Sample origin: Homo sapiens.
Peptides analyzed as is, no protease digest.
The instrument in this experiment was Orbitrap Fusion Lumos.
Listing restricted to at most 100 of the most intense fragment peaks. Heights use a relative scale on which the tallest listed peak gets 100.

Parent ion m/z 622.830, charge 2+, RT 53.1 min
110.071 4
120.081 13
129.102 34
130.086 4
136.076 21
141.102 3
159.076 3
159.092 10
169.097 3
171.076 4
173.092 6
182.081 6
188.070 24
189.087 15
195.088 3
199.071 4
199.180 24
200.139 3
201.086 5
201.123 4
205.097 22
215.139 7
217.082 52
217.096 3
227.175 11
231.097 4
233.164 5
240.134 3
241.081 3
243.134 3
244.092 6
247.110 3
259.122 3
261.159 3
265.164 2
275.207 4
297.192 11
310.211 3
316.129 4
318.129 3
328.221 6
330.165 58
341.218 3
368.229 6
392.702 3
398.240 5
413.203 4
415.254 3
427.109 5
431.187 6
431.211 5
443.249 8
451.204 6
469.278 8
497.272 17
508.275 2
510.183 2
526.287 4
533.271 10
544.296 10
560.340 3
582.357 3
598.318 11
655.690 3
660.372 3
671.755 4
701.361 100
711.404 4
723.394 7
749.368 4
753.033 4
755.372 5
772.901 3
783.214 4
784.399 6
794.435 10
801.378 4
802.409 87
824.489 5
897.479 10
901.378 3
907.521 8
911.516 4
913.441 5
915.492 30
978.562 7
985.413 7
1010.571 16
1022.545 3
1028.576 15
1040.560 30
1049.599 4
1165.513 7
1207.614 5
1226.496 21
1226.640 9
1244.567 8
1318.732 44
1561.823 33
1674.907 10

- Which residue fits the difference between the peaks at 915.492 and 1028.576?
  Taking the difference yields 113.084, in agreement with leucine or isoleucine (L/I), residue mass 113.084.

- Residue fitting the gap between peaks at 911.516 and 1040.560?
  Difference 129.044, in line with glutamate (E) (residue mass 129.043).

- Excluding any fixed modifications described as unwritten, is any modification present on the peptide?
  No.

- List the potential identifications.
  SELLTPAKAEW (confident, 99%)

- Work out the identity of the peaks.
  y1 (205.097), y4 (533.271), y6 (701.361), y7 (802.409), y8 (915.492), y9 (1028.576), b2 (217.082), b3 (330.165), b4 (443.249), b5 (544.296), b9 (911.516), b10 (1040.560), y2-H2O (316.129), y7-H2O (784.399), y7-H2O^2+ (392.702), y8-H2O (897.479), y9-H2O (1010.571), b2-H2O (199.071), b5-H2O (526.287), b10-H2O (1022.545), a2 (189.087), a4 (415.254), int(PA-CO) (141.102), int(PA) (169.097), int(AE-CO) (173.092), int(LL-CO) (199.180), int(AK) (200.139), int(AE) (201.086), int(LT) (215.139), int(LL) (227.175), int(EL) (243.134), int(PAK) (297.192), int(LLT-H2O) (310.211), int(LLT) (328.221), int(PAKA) (368.229), int(TPAK) (398.240), int(PAKAE) (497.272), immonium W (159.092)

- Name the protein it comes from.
  Zinc finger X-linked protein ZXDA (ZXDA, P98168), residues 745 to 755.

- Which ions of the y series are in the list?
  y1, y4, y6, y7, y8 and y9.

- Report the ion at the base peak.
  That peak, m/z 701.361, is y6: the last 6 residues (PAKAEW), charge 1+.

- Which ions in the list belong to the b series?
  b2, b3, b4, b5, b9 and b10.